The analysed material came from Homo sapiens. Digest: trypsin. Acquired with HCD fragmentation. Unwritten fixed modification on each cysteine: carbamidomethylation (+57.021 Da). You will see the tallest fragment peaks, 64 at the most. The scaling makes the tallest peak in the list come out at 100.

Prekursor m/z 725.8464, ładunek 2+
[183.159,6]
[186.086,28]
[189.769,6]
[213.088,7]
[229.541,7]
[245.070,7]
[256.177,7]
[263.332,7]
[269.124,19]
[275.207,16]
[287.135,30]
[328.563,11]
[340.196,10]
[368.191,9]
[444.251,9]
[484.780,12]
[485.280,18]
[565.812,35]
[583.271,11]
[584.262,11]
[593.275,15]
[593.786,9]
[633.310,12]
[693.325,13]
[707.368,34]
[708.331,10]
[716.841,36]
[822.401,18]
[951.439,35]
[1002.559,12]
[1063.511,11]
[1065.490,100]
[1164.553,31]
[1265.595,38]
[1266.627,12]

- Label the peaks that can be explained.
  275.207 → y2 +KK
707.368 → y6
822.401 → y7 +D
951.439 → y8 +E
1065.490 → y9 +N
1164.553 → y10 +V
1265.595 → y11 +T
633.310 → y11^2
186.086 → b2 +GQ
287.135 → b3 +T
269.124 → b3-H2O
368.191 → b4-H2O
716.841 → p-H2O^2

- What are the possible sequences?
  GQTVNEDSMDVKK (near certain, 99%)

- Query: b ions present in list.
  b2 and b3.

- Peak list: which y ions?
  y2, y6, y7, y8, y9, y10 and y11.

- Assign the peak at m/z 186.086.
  Peak m/z 186.086 -> b2: the first 2 residues (GQ), charge 1+.